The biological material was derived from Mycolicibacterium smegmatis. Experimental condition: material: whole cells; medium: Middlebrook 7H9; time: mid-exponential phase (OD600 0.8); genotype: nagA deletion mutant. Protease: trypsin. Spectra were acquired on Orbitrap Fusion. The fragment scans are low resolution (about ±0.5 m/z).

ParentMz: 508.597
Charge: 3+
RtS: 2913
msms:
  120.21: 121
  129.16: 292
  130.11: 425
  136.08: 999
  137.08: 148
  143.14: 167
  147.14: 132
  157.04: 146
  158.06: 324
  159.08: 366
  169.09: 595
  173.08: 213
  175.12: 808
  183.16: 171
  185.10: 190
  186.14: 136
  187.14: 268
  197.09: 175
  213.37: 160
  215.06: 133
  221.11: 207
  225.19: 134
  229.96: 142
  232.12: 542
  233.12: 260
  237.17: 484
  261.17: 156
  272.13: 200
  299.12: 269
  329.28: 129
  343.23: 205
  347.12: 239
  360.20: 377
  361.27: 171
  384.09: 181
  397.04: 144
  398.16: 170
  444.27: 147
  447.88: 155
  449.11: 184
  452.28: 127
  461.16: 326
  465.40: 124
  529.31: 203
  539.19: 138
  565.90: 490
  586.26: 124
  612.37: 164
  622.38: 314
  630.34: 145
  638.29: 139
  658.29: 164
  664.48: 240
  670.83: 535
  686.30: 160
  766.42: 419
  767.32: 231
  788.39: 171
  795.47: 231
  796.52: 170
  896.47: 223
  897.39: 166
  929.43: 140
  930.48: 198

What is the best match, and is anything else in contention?
PVGVFQTHEWAPR [99%]

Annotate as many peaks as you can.
- 120.21: imm F
- 157.04: y1-H2O
- 159.08: imm W
- 169.09: a2
- 175.12: y1
- 197.09: b2
- 272.13: y2
- 343.23: y3
- 398.16: y6^2
- 449.11: y7^2
- 529.31: y4
- 586.26: y9^2
- 658.29: y5
- 664.48: y11^2
- 795.47: y6
- 896.47: y7

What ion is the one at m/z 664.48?
It is y11^2 at m/z 664.48: the last 11 residues (GVFQTHEWAPR), charge 2+.

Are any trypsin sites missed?
No missed sites.

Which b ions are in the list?
b2.